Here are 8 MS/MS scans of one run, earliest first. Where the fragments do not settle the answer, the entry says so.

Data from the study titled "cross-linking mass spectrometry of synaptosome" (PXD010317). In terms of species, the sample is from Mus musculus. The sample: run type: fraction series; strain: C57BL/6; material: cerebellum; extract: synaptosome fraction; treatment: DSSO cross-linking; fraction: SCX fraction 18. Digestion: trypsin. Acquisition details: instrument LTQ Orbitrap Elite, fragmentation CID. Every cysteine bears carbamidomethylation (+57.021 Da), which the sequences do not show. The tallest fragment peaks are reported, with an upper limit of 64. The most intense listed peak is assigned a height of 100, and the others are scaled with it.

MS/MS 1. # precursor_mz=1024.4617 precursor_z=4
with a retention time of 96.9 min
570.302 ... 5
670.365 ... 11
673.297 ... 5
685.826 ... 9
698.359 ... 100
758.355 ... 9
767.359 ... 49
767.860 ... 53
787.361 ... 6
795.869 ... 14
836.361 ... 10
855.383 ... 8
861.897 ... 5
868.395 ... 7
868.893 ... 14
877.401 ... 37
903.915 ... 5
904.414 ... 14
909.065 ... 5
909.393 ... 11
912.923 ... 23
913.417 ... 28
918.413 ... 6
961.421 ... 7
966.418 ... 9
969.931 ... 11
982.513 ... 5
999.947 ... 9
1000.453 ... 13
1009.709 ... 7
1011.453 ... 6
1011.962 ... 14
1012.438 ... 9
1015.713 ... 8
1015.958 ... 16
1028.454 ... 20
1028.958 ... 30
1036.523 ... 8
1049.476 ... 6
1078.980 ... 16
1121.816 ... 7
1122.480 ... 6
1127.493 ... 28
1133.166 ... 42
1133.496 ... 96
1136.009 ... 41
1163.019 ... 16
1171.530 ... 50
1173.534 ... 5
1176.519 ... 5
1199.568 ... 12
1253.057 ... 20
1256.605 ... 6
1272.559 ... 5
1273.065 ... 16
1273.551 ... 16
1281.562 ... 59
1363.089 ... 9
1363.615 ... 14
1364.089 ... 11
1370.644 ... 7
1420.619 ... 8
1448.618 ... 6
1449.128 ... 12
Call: RAGLGDGAPPGSYGNYGYANTGYNACEEENDRLTESLR
Certainty: probable
Bonds covered: 14 of 37
Species: Mus musculus
Matched peaks:
570.302 ... 5 <b(6)>
670.365 ... 11 <a(8)>
673.297 ... 5 <none>
685.826 ... 9 <b(15)(2+)>
698.359 ... 100 <b(8)>
758.355 ... 9 <b(16)-H2O(2+)>
767.359 ... 49 <b(16)(2+)>
767.860 ... 53 <b(16)(2+) M+1>
787.361 ... 6 <b(17)-NH3(2+)>
795.869 ... 14 <b(17)(2+)>
836.361 ... 10 <none>
855.383 ... 8 <none>
861.897 ... 5 <none>
868.395 ... 7 <b(18)-H2O(2+)>
868.893 ... 14 <b(18)-NH3(2+)>
877.401 ... 37 <b(18)(2+)>
903.915 ... 5 <b(19)-H2O(2+)>
904.414 ... 14 <b(19)-NH3(2+)>
909.065 ... 5 <y(23)(3+)>
909.393 ... 11 <y(23)(3+) M+1>
912.923 ... 23 <b(19)(2+)>
913.417 ... 28 <b(19)(2+) M+1>
918.413 ... 6 <y(15)(2+)>
961.421 ... 7 <b(20)-NH3(2+)>
966.418 ... 9 <none>
969.931 ... 11 <b(20)(2+)>
982.513 ... 5 <none>
999.947 ... 9 <y(16)(2+)>
1000.453 ... 13 <y(16)(2+) M+1>
1009.709 ... 7 <none>
1011.453 ... 6 <b(21)-H2O(2+)>
1011.962 ... 14 <b(21)-NH3(2+)>
1012.438 ... 9 <none>
1015.713 ... 8 <none>
1015.958 ... 16 <none>
1028.454 ... 20 <y(17)(2+)>
1028.958 ... 30 <y(17)(2+) M+1>
1036.523 ... 8 <b(12)>
1049.476 ... 6 <none>
1078.980 ... 16 <y(18)(2+)>
1121.816 ... 7 <none>
1122.480 ... 6 <none>
1127.493 ... 28 <y(19)-NH3(2+)>
1133.166 ... 42 <y(30)(3+)>
1133.496 ... 96 <y(30)(3+) M+1>
1136.009 ... 41 <y(19)(2+)>
1163.019 ... 16 <y(20)-NH3(2+)>
1171.530 ... 50 <y(20)(2+)>
1173.534 ... 5 <none>
1176.519 ... 5 <none>
1199.568 ... 12 <b(13)>
1253.057 ... 20 <y(21)(2+)>
1256.605 ... 6 <b(14)>
1272.559 ... 5 <y(22)-H2O(2+)>
1273.065 ... 16 <y(22)-NH3(2+)>
1273.551 ... 16 <none>
1281.562 ... 59 <y(22)(2+)>
1363.089 ... 9 <y(23)(2+)>
1363.615 ... 14 <none>
1364.089 ... 11 <none>
1370.644 ... 7 <b(15)>
1420.619 ... 8 <none>
1448.618 ... 6 <y(25)(2+)>
1449.128 ... 12 <y(25)(2+) M+1>

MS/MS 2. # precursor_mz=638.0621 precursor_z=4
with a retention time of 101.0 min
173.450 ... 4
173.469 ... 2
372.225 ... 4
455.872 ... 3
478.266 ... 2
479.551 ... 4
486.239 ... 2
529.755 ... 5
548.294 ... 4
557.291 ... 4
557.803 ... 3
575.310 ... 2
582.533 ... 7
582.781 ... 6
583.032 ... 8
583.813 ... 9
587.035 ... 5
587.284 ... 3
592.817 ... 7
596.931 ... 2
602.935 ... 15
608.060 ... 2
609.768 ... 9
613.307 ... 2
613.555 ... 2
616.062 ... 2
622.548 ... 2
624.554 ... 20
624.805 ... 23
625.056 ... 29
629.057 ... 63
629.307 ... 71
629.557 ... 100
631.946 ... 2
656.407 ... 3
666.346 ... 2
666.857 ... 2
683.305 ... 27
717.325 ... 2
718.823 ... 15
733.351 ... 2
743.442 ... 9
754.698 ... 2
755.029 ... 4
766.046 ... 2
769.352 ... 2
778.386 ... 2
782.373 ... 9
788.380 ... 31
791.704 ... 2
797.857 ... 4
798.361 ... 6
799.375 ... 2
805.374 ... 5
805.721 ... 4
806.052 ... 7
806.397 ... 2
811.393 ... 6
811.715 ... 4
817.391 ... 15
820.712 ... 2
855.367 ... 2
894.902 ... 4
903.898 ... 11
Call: VSTLRVSPDGTAFCSGSWDHTLR
Certainty: secure
Bonds covered: 13 of 22
Species: Mus musculus
Matched peaks:
173.450 ... 4 <none>
173.469 ... 2 <none>
372.225 ... 4 <b(7)(2+)>
455.872 ... 3 <y(11)(3+)>
478.266 ... 2 <b(9)(2+)>
479.551 ... 4 <y(12)(3+)>
486.239 ... 2 <y(8)(2+)>
529.755 ... 5 <y(9)(2+)>
548.294 ... 4 <b(11)-H2O(2+)>
557.291 ... 4 <none>
557.803 ... 3 <none>
575.310 ... 2 <none>
582.533 ... 7 <none>
582.781 ... 6 <none>
583.032 ... 8 <none>
583.813 ... 9 <b(12)-H2O(2+)>
587.035 ... 5 <none>
587.284 ... 3 <none>
592.817 ... 7 <b(12)(2+)>
596.931 ... 2 <none>
602.935 ... 15 <y(16)(3+)>
608.060 ... 2 <none>
609.768 ... 9 <y(10)(2+)>
613.307 ... 2 <none>
613.555 ... 2 <none>
616.062 ... 2 <none>
622.548 ... 2 <none>
624.554 ... 20 <none>
624.805 ... 23 <none>
625.056 ... 29 <none>
629.057 ... 63 <none>
629.307 ... 71 <none>
629.557 ... 100 <none>
631.946 ... 2 <y(17)(3+)>
656.407 ... 3 <b(6)>
666.346 ... 2 <b(13)(2+)>
666.857 ... 2 <none>
683.305 ... 27 <y(11)(2+)>
717.325 ... 2 <none>
718.823 ... 15 <y(12)(2+)>
733.351 ... 2 <none>
743.442 ... 9 <b(7)>
754.698 ... 2 <y(20)(3+)>
755.029 ... 4 <y(20)(3+) M+1>
766.046 ... 2 <none>
769.352 ... 2 <y(13)(2+)>
778.386 ... 2 <none>
782.373 ... 9 <none>
788.380 ... 31 <y(21)(3+)>
791.704 ... 2 <none>
797.857 ... 4 <y(14)(2+)>
798.361 ... 6 <y(14)(2+) M+1>
799.375 ... 2 <none>
805.374 ... 5 <none>
805.721 ... 4 <none>
806.052 ... 7 <none>
806.397 ... 2 <none>
811.393 ... 6 <none>
811.715 ... 4 <none>
817.391 ... 15 <y(22)(3+)>
820.712 ... 2 <none>
855.367 ... 2 <y(15)(2+)>
894.902 ... 4 <none>
903.898 ... 11 <y(16)(2+)>

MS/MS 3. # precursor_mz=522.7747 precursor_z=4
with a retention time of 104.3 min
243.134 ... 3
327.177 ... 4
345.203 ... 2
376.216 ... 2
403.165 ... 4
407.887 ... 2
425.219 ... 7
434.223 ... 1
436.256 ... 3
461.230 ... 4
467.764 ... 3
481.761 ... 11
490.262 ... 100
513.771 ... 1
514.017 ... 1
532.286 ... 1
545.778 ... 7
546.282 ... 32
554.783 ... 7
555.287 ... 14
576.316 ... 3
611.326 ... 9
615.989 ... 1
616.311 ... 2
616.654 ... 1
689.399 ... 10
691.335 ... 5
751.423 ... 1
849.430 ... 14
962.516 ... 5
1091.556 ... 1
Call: EITHLLCIEPMPHSAIAR
Certainty: probable
Bonds covered: 6 of 17
Species: Mus musculus
Matched peaks:
243.134 ... 3 <b(2)>
327.177 ... 4 <y(9)(3+)>
345.203 ... 2 <b(6)-H2O(2+)>
376.216 ... 2 <y(7)(2+)>
403.165 ... 4 <int(CIE)>
407.887 ... 2 <y(11)(3+)>
425.219 ... 7 <b(7)-H2O(2+)>
434.223 ... 1 <b(7)(2+)>
436.256 ... 3 <none>
461.230 ... 4 <y(12)(3+)>
467.764 ... 3 <none>
481.761 ... 11 <b(8)-H2O(2+)>
490.262 ... 100 <y(9)(2+)>
513.771 ... 1 <none>
514.017 ... 1 <none>
532.286 ... 1 <none>
545.778 ... 7 <y(10)-H2O(2+)>
546.282 ... 32 <b(9)-H2O(2+)>
554.783 ... 7 <y(10)(2+)>
555.287 ... 14 <b(9)(2+)>
576.316 ... 3 <b(5)-H2O>
611.326 ... 9 <y(11)(2+)>
615.989 ... 1 <y(16)(3+)>
616.311 ... 2 <none>
616.654 ... 1 <none>
689.399 ... 10 <b(6)-H2O>
691.335 ... 5 <y(12)(2+)>
751.423 ... 1 <y(7)>
849.430 ... 14 <b(7)-H2O>
962.516 ... 5 <b(8)-H2O>
1091.556 ... 1 <b(9)-H2O>

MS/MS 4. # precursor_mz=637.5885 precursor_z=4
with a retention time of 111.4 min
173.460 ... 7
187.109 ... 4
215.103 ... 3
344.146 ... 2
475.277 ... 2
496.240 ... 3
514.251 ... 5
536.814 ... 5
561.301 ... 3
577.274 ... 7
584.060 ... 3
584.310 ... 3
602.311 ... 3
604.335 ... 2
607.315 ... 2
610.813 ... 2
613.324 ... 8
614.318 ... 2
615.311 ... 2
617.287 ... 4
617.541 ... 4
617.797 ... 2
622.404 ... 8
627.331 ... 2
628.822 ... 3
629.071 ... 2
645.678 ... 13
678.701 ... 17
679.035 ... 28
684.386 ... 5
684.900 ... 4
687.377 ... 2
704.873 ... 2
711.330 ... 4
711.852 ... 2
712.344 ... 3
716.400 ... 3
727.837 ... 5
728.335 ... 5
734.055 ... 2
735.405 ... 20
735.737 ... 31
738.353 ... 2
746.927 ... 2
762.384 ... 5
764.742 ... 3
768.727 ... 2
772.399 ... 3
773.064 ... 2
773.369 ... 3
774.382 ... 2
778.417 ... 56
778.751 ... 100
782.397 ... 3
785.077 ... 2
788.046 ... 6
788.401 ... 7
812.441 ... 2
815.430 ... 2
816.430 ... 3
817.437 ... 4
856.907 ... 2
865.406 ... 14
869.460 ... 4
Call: DVEGIVGLEQVSSLGDGPPGGRPRR
Certainty: probable
Bonds covered: 8 of 24
Species: Mus musculus
Matched peaks:
173.460 ... 7 <none>
187.109 ... 4 <a(2)>
215.103 ... 3 <b(2)>
344.146 ... 2 <b(3)>
475.277 ... 2 <y(9)(2+)>
496.240 ... 3 <b(5)-H2O>
514.251 ... 5 <b(5)>
536.814 ... 5 <none>
561.301 ... 3 <y(11)(2+)>
577.274 ... 7 <none>
584.060 ... 3 <none>
584.310 ... 3 <none>
602.311 ... 3 <none>
604.335 ... 2 <none>
607.315 ... 2 <none>
610.813 ... 2 <none>
613.324 ... 8 <b(6)>
614.318 ... 2 <none>
615.311 ... 2 <none>
617.287 ... 4 <none>
617.541 ... 4 <none>
617.797 ... 2 <none>
622.404 ... 8 <none>
627.331 ... 2 <none>
628.822 ... 3 <none>
629.071 ... 2 <none>
645.678 ... 13 <y(19)(3+)>
678.701 ... 17 <y(20)(3+)>
679.035 ... 28 <y(20)(3+) M+1>
684.386 ... 5 <none>
684.900 ... 4 <none>
687.377 ... 2 <none>
704.873 ... 2 <y(14)(2+)>
711.330 ... 4 <none>
711.852 ... 2 <none>
712.344 ... 3 <none>
716.400 ... 3 <y(21)(3+)>
727.837 ... 5 <none>
728.335 ... 5 <none>
734.055 ... 2 <none>
735.405 ... 20 <y(22)(3+)>
735.737 ... 31 <y(22)(3+) M+1>
738.353 ... 2 <none>
746.927 ... 2 <none>
762.384 ... 5 <none>
764.742 ... 3 <none>
768.727 ... 2 <none>
772.399 ... 3 <none>
773.064 ... 2 <none>
773.369 ... 3 <none>
774.382 ... 2 <none>
778.417 ... 56 <y(23)(3+)>
778.751 ... 100 <y(23)(3+) M+1>
782.397 ... 3 <none>
785.077 ... 2 <none>
788.046 ... 6 <none>
788.401 ... 7 <none>
812.441 ... 2 <none>
815.430 ... 2 <none>
816.430 ... 3 <none>
817.437 ... 4 <none>
856.907 ... 2 <none>
865.406 ... 14 <none>
869.460 ... 4 <none>

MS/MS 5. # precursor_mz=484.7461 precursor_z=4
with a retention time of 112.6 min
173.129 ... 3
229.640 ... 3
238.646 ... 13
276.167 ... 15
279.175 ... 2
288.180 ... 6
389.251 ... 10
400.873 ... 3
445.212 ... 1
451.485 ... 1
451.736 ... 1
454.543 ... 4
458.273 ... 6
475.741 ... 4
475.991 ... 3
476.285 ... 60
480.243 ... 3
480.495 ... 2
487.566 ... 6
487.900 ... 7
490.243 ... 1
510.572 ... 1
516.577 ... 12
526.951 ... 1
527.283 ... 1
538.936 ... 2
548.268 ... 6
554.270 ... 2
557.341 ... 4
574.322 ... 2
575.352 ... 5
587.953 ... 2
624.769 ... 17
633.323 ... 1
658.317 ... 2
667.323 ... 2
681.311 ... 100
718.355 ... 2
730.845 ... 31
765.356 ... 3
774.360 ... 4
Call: DRFAIDDHDYLVSLTR
Certainty: secure
Bonds covered: 9 of 15
Species: Mus musculus
Matched peaks:
173.129 ... 3 <none>
229.640 ... 3 <y(4)-H2O(2+)>
238.646 ... 13 <y(4)(2+)>
276.167 ... 15 <y(2)>
279.175 ... 2 <y(5)-H2O(2+)>
288.180 ... 6 <y(5)(2+)>
389.251 ... 10 <y(3)>
400.873 ... 3 <none>
445.212 ... 1 <none>
451.485 ... 1 <none>
451.736 ... 1 <none>
454.543 ... 4 <b(11)(3+)>
458.273 ... 6 <y(4)-H2O>
475.741 ... 4 <none>
475.991 ... 3 <none>
476.285 ... 60 <y(4)>
480.243 ... 3 <precursor-H2O(4+)>
480.495 ... 2 <precursor-H2O(4+) M+1>
487.566 ... 6 <b(12)(3+)>
487.900 ... 7 <b(12)(3+) M+1>
490.243 ... 1 <b(4)>
510.572 ... 1 <none>
516.577 ... 12 <b(13)(3+)>
526.951 ... 1 <none>
527.283 ... 1 <none>
538.936 ... 2 <none>
548.268 ... 6 <none>
554.270 ... 2 <b(14)(3+)>
557.341 ... 4 <y(5)-H2O>
574.322 ... 2 <none>
575.352 ... 5 <y(5)>
587.953 ... 2 <b(15)(3+)>
624.769 ... 17 <b(10)(2+)>
633.323 ... 1 <none>
658.317 ... 2 <y(11)-H2O(2+)>
667.323 ... 2 <y(11)(2+)>
681.311 ... 100 <b(11)(2+)>
718.355 ... 2 <b(6)>
730.845 ... 31 <b(12)(2+)>
765.356 ... 3 <b(13)-H2O(2+)>
774.360 ... 4 <b(13)(2+)>

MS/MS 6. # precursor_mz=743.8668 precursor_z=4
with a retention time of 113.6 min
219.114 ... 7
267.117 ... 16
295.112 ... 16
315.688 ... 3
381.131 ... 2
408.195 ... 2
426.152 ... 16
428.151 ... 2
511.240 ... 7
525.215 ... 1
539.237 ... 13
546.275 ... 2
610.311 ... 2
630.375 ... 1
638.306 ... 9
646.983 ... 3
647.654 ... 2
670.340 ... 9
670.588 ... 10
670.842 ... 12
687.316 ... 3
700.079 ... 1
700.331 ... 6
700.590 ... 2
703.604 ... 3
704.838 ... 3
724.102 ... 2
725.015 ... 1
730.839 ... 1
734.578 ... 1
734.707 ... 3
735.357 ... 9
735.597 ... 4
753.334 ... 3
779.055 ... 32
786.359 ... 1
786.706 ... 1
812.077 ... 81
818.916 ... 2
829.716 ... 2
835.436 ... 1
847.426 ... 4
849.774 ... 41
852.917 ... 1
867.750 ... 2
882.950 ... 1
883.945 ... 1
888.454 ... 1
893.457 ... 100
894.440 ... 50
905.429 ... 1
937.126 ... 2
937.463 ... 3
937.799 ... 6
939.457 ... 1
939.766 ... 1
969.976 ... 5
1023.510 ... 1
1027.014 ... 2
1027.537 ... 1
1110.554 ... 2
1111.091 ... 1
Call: YMMIVDPAISSAGPAGSYRPYDEGLRR
Certainty: probable
Bonds covered: 11 of 26
Species: Mus musculus
Matched peaks:
219.114 ... 7 <none>
267.117 ... 16 <a(2)>
295.112 ... 16 <b(2)>
315.688 ... 3 <y(5)(2+)>
381.131 ... 2 <none>
408.195 ... 2 <none>
426.152 ... 16 <b(3)>
428.151 ... 2 <none>
511.240 ... 7 <a(4)>
525.215 ... 1 <none>
539.237 ... 13 <b(4)>
546.275 ... 2 <y(14)(3+)>
610.311 ... 2 <a(5)>
630.375 ... 1 <y(5)>
638.306 ... 9 <b(5)>
646.983 ... 3 <y(18)(3+)>
647.654 ... 2 <none>
670.340 ... 9 <y(25)(4+)>
670.588 ... 10 <y(25)(4+) M+1>
670.842 ... 12 <y(25)(4+) M+2>
687.316 ... 3 <none>
700.079 ... 1 <none>
700.331 ... 6 <none>
700.590 ... 2 <none>
703.604 ... 3 <none>
704.838 ... 3 <none>
724.102 ... 2 <none>
725.015 ... 1 <none>
730.839 ... 1 <none>
734.578 ... 1 <none>
734.707 ... 3 <none>
735.357 ... 9 <none>
735.597 ... 4 <none>
753.334 ... 3 <b(6)>
779.055 ... 32 <y(22)(3+)>
786.359 ... 1 <none>
786.706 ... 1 <none>
812.077 ... 81 <y(23)(3+)>
818.916 ... 2 <y(14)(2+)>
829.716 ... 2 <none>
835.436 ... 1 <none>
847.426 ... 4 <y(15)(2+)>
849.774 ... 41 <y(24)(3+)>
852.917 ... 1 <none>
867.750 ... 2 <none>
882.950 ... 1 <y(16)(2+)>
883.945 ... 1 <none>
888.454 ... 1 <none>
893.457 ... 100 <y(25)(3+)>
894.440 ... 50 <none>
905.429 ... 1 <none>
937.126 ... 2 <y(26)(3+)>
937.463 ... 3 <y(26)(3+) M+1>
937.799 ... 6 <y(26)(3+) M+2>
939.457 ... 1 <none>
939.766 ... 1 <none>
969.976 ... 5 <y(18)(2+)>
1023.510 ... 1 <none>
1027.014 ... 2 <none>
1027.537 ... 1 <none>
1110.554 ... 2 <y(21)(2+)>
1111.091 ... 1 <none>

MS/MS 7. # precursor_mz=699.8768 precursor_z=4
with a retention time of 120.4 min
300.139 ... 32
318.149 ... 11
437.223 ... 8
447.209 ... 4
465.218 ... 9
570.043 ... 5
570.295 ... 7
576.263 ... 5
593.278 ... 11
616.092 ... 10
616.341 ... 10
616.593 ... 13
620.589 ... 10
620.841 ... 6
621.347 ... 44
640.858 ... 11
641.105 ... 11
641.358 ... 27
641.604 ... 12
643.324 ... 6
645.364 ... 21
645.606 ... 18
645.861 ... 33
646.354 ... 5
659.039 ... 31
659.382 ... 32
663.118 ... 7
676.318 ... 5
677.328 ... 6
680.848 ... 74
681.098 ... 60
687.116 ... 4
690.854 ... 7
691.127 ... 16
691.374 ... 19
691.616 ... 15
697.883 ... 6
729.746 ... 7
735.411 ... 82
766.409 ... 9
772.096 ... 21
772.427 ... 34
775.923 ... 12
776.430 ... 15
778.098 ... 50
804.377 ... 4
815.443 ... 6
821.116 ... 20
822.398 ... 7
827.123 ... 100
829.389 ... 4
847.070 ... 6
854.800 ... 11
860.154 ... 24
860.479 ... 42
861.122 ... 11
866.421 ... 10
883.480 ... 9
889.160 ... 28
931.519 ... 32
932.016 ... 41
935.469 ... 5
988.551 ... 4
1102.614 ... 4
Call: MSVFQTQLPTLGVGALKPREEPNQR
Certainty: probable
Bonds covered: 10 of 24
Species: Mus musculus
Matched peaks:
300.139 ... 32 <b(3)-H2O>
318.149 ... 11 <b(3)>
437.223 ... 8 <a(4)>
447.209 ... 4 <b(4)-H2O>
465.218 ... 9 <b(4)>
570.043 ... 5 <none>
570.295 ... 7 <none>
576.263 ... 5 <none>
593.278 ... 11 <b(5)>
616.092 ... 10 <none>
616.341 ... 10 <none>
616.593 ... 13 <none>
620.589 ... 10 <y(22)(4+)>
620.841 ... 6 <y(22)(4+) M+1>
621.347 ... 44 <y(17)(3+)>
640.858 ... 11 <none>
641.105 ... 11 <none>
641.358 ... 27 <none>
641.604 ... 12 <none>
643.324 ... 6 <y(5)>
645.364 ... 21 <y(23)(4+)>
645.606 ... 18 <none>
645.861 ... 33 <none>
646.354 ... 5 <none>
659.039 ... 31 <y(18)(3+)>
659.382 ... 32 <none>
663.118 ... 7 <none>
676.318 ... 5 <b(6)-H2O>
677.328 ... 6 <none>
680.848 ... 74 <none>
681.098 ... 60 <none>
687.116 ... 4 <none>
690.854 ... 7 <none>
691.127 ... 16 <none>
691.374 ... 19 <none>
691.616 ... 15 <none>
697.883 ... 6 <y(12)(2+)>
729.746 ... 7 <none>
735.411 ... 82 <y(20)(3+)>
766.409 ... 9 <none>
772.096 ... 21 <none>
772.427 ... 34 <none>
775.923 ... 12 <y(14)(2+)>
776.430 ... 15 <y(14)(2+) M+1>
778.098 ... 50 <y(21)(3+)>
804.377 ... 4 <b(7)-H2O>
815.443 ... 6 <none>
821.116 ... 20 <none>
822.398 ... 7 <none>
827.123 ... 100 <y(22)(3+)>
829.389 ... 4 <none>
847.070 ... 6 <none>
854.800 ... 11 <none>
860.154 ... 24 <y(23)(3+)>
860.479 ... 42 <none>
861.122 ... 11 <none>
866.421 ... 10 <none>
883.480 ... 9 <none>
889.160 ... 28 <y(24)(3+)>
931.519 ... 32 <y(17)(2+)>
932.016 ... 41 <y(17)(2+) M+1>
935.469 ... 5 <b(8)>
988.551 ... 4 <none>
1102.614 ... 4 <y(20)(2+)>

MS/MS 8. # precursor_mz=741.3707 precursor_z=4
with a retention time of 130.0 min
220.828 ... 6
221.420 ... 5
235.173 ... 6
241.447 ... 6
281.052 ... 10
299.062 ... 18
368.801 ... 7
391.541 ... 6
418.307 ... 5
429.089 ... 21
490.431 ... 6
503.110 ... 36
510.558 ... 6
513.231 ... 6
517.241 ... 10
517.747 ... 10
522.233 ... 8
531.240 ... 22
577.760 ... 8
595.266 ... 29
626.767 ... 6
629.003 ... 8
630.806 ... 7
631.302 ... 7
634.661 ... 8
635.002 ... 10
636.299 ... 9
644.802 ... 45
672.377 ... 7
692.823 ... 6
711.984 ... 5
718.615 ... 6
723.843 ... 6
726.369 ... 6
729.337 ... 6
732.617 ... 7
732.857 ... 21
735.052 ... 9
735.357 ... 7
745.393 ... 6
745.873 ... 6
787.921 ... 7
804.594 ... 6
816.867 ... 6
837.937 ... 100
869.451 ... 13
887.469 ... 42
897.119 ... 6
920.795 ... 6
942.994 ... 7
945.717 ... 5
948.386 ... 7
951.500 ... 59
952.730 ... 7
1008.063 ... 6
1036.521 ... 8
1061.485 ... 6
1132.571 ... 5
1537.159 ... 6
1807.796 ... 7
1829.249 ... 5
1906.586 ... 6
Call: GGCERETTGIQVWNEVFVIDRPNGTK
Certainty: uncertain
Matched peaks:
220.828 ... 6 <none>
221.420 ... 5 <none>
235.173 ... 6 <none>
241.447 ... 6 <none>
281.052 ... 10 <none>
299.062 ... 18 <none>
368.801 ... 7 <none>
391.541 ... 6 <none>
418.307 ... 5 <none>
429.089 ... 21 <none>
490.431 ... 6 <none>
503.110 ... 36 <none>
510.558 ... 6 <none>
513.231 ... 6 <none>
517.241 ... 10 <none>
517.747 ... 10 <none>
522.233 ... 8 <b(10)-H2O(2+)>
531.240 ... 22 <b(10)(2+)>
577.760 ... 8 <none>
595.266 ... 29 <b(11)(2+)>
626.767 ... 6 <none>
629.003 ... 8 <none>
630.806 ... 7 <none>
631.302 ... 7 <none>
634.661 ... 8 <y(16)(3+)>
635.002 ... 10 <none>
636.299 ... 9 <b(12)-NH3(2+)>
644.802 ... 45 <b(12)(2+)>
672.377 ... 7 <y(6)>
692.823 ... 6 <none>
711.984 ... 5 <none>
718.615 ... 6 <none>
723.843 ... 6 <none>
726.369 ... 6 <none>
729.337 ... 6 <b(13)-NH3(2+)>
732.617 ... 7 <none>
732.857 ... 21 <none>
735.052 ... 9 <none>
735.357 ... 7 <none>
745.393 ... 6 <none>
745.873 ... 6 <none>
787.921 ... 7 <none>
804.594 ... 6 <none>
816.867 ... 6 <none>
837.937 ... 100 <y(14)(2+)>
869.451 ... 13 <none>
887.469 ... 42 <y(15)(2+)>
897.119 ... 6 <none>
920.795 ... 6 <none>
942.994 ... 7 <y(16)-NH3(2+)>
945.717 ... 5 <none>
948.386 ... 7 <b(9)>
951.500 ... 59 <y(16)(2+)>
952.730 ... 7 <none>
1008.063 ... 6 <none>
1036.521 ... 8 <none>
1061.485 ... 6 <b(10)>
1132.571 ... 5 <none>
1537.159 ... 6 <none>
1807.796 ... 7 <none>
1829.249 ... 5 <none>
1906.586 ... 6 <none>